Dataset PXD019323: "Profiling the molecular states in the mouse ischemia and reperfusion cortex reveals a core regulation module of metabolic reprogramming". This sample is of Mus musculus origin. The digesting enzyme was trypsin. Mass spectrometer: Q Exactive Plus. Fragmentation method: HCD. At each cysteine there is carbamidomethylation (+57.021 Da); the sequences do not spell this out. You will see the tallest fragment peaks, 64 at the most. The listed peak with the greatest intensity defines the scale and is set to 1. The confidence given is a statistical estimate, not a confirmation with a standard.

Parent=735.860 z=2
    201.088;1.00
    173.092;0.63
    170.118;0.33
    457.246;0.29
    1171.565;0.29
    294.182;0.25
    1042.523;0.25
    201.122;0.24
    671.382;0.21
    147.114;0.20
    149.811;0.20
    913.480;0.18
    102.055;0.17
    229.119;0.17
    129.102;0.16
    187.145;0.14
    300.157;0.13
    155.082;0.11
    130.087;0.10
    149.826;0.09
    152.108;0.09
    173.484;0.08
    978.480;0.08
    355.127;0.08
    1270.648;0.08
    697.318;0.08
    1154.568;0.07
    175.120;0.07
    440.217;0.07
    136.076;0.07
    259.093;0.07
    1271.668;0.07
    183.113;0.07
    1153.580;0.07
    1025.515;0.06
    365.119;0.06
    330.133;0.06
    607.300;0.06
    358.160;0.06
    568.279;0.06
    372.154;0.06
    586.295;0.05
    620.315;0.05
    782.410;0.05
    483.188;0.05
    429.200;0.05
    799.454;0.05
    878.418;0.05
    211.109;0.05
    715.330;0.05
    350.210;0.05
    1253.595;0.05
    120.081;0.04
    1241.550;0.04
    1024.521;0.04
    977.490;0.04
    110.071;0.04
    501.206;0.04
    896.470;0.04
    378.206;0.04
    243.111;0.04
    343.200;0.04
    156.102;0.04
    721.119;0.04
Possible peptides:
1. AEVEENQK(hib)YFK (prob. 90%)
Elemental formula: C66H99N15O23; Intensity explained: 64%; Cleavages seen: 8 of 10; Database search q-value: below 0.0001; Source protein: UDP-glucose:glycoprotein glucosyltransferase 1 (Uggt1, Q6P5E4); Species: Mus musculus; Residues the ladder does not order: A1-E2, N6-Q7
Fragment ions:
    201.088;1.00 = b2
    173.092;0.63 = a2
    170.118;0.33 = ?
    457.246;0.29 = y3
    1171.565;0.29 = y8
    294.182;0.25 = y2
    1042.523;0.25 = y7
    201.122;0.24 = ?
    671.382;0.21 = y4
    147.114;0.20 = y1
    149.811;0.20 = ?
    913.480;0.18 = y6
    102.055;0.17 = Imm-E
    229.119;0.17 = int(EV)
    129.102;0.16 = y1-H2O
    187.145;0.14 = ?
    300.157;0.13 = b3
    155.082;0.11 = ?
    130.087;0.10 = y1-NH3
    149.826;0.09 = ?
    152.108;0.09 = ?
    173.484;0.08 = ?
    978.480;0.08 = ?
    355.127;0.08 = ?
    1270.648;0.08 = y9
    697.318;0.08 = ?
    1154.568;0.07 = ?
    175.120;0.07 = ?
    440.217;0.07 = y3-NH3
    136.076;0.07 = Imm-Y
    259.093;0.07 = int(EE)
    1271.668;0.07 = ?
    183.113;0.07 = ?
    1153.580;0.07 = ?
    1025.515;0.06 = ?
    365.119;0.06 = ?
    330.133;0.06 = ?
    607.300;0.06 = ?
    358.160;0.06 = int(EVE)
    568.279;0.06 = ?
    372.154;0.06 = int(ENQ)
    586.295;0.05 = y8(2+)
    620.315;0.05 = ?
    782.410;0.05 = y5-NH3
    483.188;0.05 = ?
    429.200;0.05 = b4
    799.454;0.05 = ?
    878.418;0.05 = ?
    211.109;0.05 = int(EV-H2O)
    715.330;0.05 = ?
    350.210;0.05 = int(K(hib)Y-CO)
    1253.595;0.05 = y9-NH3
    120.081;0.04 = Imm-F
    1241.550;0.04 = ?
    1024.521;0.04 = y7-H2O
    977.490;0.04 = ?
    110.071;0.04 = ?
    501.206;0.04 = ?
    896.470;0.04 = ?
    378.206;0.04 = int(K(hib)Y)
    243.111;0.04 = int(NQ)
    343.200;0.04 = int(QK(hib))
    156.102;0.04 = ?
    721.119;0.04 = ?